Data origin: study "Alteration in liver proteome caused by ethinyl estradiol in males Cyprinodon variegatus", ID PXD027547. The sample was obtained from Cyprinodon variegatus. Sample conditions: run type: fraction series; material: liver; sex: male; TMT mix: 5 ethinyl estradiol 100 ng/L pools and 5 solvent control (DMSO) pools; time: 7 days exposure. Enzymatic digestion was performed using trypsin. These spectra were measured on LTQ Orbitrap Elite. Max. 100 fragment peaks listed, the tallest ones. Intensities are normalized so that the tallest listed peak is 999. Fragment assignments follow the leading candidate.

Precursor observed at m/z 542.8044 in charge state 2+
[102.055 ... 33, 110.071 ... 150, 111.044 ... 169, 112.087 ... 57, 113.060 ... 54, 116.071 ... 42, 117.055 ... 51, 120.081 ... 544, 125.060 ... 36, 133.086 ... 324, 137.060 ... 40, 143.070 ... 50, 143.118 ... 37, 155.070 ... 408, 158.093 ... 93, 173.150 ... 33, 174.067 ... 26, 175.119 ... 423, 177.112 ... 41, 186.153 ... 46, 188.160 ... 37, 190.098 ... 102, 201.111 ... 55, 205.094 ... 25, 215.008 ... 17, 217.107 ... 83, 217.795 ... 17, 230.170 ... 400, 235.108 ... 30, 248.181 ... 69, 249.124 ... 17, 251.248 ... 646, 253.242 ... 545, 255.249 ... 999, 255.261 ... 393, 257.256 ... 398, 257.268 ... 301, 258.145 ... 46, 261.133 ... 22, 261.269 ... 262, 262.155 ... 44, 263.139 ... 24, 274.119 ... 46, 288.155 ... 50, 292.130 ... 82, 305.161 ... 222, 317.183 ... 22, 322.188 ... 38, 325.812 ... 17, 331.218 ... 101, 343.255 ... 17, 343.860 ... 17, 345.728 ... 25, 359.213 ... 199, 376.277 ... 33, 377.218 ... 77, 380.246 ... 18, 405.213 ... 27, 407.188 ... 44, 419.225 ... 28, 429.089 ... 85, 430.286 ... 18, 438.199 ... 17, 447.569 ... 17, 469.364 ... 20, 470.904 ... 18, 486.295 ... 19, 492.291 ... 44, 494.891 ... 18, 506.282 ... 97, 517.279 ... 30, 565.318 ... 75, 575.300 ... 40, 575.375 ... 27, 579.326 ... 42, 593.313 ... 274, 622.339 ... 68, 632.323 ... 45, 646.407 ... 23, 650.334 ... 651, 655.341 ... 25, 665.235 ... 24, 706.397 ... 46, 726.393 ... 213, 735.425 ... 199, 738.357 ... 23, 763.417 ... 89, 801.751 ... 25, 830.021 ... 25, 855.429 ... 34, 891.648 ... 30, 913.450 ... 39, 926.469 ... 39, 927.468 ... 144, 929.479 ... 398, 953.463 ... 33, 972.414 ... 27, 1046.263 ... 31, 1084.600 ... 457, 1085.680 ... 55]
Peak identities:
mz,ion
175.119,y1
322.188,y2
492.291,y4
579.326,y5
726.393,y6
359.213,b1
506.282,b2
593.313,b3
650.334,b4
763.417,b5
158.093,y1-NH3
305.161,y2-NH3
575.300,b3-H2O
632.323,b4-H2O
331.218,a1
565.318,a3
622.339,a4
735.425,a5
1084.600,prec
258.145,int. SGI
274.119,int. FSG-H2O
292.130,int. FSG
405.213,int. FSGI
102.055,imm(E)
112.087,imm(R-NH3)
120.081,imm(F)
230.170,cleaved tag
Ranking:
* (+229.16)-EFSGIFR | 0.99
Mods: a TMT 6/10/11-plex tag on the N-terminus; Chemical formula: C48[13C]4H78N11[15N]O13; Monoisotopic mass: 1083.5916 Da; Mass error: +2.5 ppm; Explained intensity: 39%; Cleavages seen: 6 of 6; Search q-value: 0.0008; Measured neutral mass: 1083.594 Da; Stretches of unproven order: none